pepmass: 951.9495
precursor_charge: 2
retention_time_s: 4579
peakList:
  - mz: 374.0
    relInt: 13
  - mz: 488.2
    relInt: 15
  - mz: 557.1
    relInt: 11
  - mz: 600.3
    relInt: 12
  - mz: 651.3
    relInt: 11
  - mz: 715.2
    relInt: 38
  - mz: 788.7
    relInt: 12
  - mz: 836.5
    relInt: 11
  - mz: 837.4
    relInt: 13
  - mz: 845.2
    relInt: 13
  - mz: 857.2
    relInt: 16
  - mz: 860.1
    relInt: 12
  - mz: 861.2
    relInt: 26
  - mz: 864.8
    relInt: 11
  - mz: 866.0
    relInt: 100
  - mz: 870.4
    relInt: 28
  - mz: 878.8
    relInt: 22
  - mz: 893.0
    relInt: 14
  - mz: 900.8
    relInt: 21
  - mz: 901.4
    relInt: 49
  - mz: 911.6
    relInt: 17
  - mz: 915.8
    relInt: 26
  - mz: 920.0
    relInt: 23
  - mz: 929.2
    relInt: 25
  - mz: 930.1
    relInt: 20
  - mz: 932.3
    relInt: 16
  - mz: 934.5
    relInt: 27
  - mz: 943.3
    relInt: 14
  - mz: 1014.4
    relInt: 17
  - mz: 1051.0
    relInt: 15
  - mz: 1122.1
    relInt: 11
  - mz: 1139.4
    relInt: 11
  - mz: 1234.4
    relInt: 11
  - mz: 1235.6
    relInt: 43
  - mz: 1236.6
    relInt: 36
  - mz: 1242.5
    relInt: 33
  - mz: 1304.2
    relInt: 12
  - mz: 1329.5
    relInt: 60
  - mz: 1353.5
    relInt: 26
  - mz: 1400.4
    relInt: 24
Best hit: YPNQASC(nem)IWNLNAQR
P(correct): 99%
Mods: N-ethylmaleimide on C7
Order not shown by the fragments: P2-Q4, N10-L11, A13-R15
Fragment matches:
mz,ion
1329.5,y10
901.4,y7
715.2,y6
1242.5,y9
870.4,y14^2+
861.2,a7 or y14-18^2+
1400.4,y11
1014.4,y8
488.2,y4
374.0,y3
557.1,b5-17

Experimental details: The enzyme used for digestion was trypsin. For these measurements the instrument was Orbitrap Fusion Lumos and fragmentation was done by CID. Fragment m/z values are accurate only to about 0.5.